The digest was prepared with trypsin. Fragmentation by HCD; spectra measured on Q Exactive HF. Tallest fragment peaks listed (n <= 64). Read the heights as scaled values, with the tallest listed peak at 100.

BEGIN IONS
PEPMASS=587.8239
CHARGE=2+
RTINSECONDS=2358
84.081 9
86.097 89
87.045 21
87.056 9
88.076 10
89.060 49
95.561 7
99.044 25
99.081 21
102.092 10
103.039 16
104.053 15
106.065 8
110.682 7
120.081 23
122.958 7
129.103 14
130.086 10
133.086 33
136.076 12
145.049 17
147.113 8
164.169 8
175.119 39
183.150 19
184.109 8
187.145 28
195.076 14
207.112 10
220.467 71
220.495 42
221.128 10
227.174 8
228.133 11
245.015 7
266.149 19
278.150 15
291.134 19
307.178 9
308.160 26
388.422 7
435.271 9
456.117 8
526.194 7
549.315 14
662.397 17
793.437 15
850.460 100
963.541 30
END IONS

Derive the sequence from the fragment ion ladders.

In neutral form, the 2+ precursor at m/z 587.8239 has a mass of 1173.633 Da.

y ladder, starting at 19.018 for water plus a proton, read from the C-terminus:
y1 175.119: +156.101 = R
y3 435.271: +260.152 = a gap that could be F + L/I
y4 549.315: +114.044 = N
y5 662.397: +113.082 = L/I
y6 793.437: +131.040 = M
y7 850.460: +57.023 = G
y8 963.541: +113.081 = L/I
From the last y ion to the whole peptide (MH+): 211.10 = a gap that could be N + P

Combined: [211.10 Da]LGMLN[260.152 Da]R. These steps give only the mass of each gap. L = Leu or Ile.

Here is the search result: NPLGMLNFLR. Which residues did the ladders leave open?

Gap 211.10 -> NP (211.096)
Gap 260.152 -> FL (260.152)
The peptide's calculated mass is 1173.633 Da.

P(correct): 99%
Explained peaks: immonium L/I = 86.10 | a1 = 87.06 | immonium M = 104.05 | immonium F = 120.08 | y1 = 175.12 | a2 = 184.11 | b2-17 = 195.08 | int LN = 228.13 | b3-18 = 307.18 | b3-17 = 308.16 | y3 = 435.27 | y4 = 549.32 | y5 = 662.40 | y6 = 793.44 | y7 = 850.46 | y8 = 963.54